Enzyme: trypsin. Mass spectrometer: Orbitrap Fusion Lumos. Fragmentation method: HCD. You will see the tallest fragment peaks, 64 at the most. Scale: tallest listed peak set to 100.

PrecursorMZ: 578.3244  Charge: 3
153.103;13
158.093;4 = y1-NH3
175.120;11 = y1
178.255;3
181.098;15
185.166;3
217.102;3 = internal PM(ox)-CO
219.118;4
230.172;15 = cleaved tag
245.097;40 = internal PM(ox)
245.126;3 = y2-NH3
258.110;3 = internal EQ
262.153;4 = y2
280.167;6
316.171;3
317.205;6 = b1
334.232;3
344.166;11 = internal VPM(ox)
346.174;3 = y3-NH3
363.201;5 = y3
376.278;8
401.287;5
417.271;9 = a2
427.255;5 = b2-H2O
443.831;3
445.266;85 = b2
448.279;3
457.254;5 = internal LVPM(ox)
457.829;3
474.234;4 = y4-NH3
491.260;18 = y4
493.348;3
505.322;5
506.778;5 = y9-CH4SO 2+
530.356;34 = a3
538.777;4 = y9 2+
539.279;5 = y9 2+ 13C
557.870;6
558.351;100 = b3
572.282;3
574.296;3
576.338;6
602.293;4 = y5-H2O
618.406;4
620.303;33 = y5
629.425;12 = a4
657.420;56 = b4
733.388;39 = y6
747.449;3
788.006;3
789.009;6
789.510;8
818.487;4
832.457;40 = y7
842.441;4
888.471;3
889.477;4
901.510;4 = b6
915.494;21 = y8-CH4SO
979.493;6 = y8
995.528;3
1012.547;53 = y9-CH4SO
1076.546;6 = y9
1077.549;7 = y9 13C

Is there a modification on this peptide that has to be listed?
Yes, modified as follows: a TMT 6/10/11-plex tag on the N-terminus and oxidation on M6.

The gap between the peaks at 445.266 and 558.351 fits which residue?
The residue mass of leucine or isoleucine (L/I) is 113.084, which matches the gap of 113.085.

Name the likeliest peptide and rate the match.
1) (tmt)-SQLVPM(ox)VIEQTSR, very strong

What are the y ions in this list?
y1, y2, y3, y4, y5, y6, y7, y8 and y9.

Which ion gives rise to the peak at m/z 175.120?
The m/z 175.120 peak is y1, meaning the last residue (R), charge 1+.

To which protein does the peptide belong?
ATP-dependent Clp protease proteolytic subunit 1 (clpP1, Q250C6), residues 2 to 14.